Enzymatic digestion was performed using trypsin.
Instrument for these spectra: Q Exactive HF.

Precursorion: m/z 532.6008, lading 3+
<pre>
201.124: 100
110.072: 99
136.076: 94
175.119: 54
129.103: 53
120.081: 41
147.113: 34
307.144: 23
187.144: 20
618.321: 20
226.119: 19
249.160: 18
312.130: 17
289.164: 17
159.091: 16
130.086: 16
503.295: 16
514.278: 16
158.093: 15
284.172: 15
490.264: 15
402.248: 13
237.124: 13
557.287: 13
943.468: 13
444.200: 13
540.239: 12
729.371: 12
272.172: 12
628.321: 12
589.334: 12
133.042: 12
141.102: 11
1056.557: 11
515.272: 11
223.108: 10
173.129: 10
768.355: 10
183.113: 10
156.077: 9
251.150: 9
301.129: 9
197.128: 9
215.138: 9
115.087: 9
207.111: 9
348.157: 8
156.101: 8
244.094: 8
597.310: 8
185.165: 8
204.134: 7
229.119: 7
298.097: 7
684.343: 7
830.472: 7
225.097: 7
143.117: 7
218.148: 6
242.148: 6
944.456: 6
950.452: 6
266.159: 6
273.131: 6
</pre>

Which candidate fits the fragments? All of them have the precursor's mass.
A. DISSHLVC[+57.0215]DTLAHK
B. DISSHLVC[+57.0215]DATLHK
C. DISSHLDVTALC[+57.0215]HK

Candidate C: DISSHLDVTALC[+57.0215]HK.

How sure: firm, 99%
Peak labels:
| m/z | ion |
|---|---|
| 201.12 | a(2)+ |
| 110.07 | imm H |
| 129.10 | y(1)-H2O+ |
| 147.11 | y(1)+ |
| 312.13 | internal SSH |
| 130.09 | y(1)-NH3+ |
| 284.17 | y(2)+ |
| 557.29 | y(4)+ |
| 943.47 | y(8)+ |
| 444.20 | y(3)+ |
| 540.24 | b(5)+ |
| 729.37 | y(6)+ |
| 628.32 | y(5)+ |
| 133.04 | imm C(cam) |
| 1056.56 | y(9)+ |
| 768.36 | b(7)+ |
| 597.31 | y(10)++ |
| 229.12 | b(2)+ |
| 684.34 | y(12)++ |
| 950.45 | b(9)-H2O+ |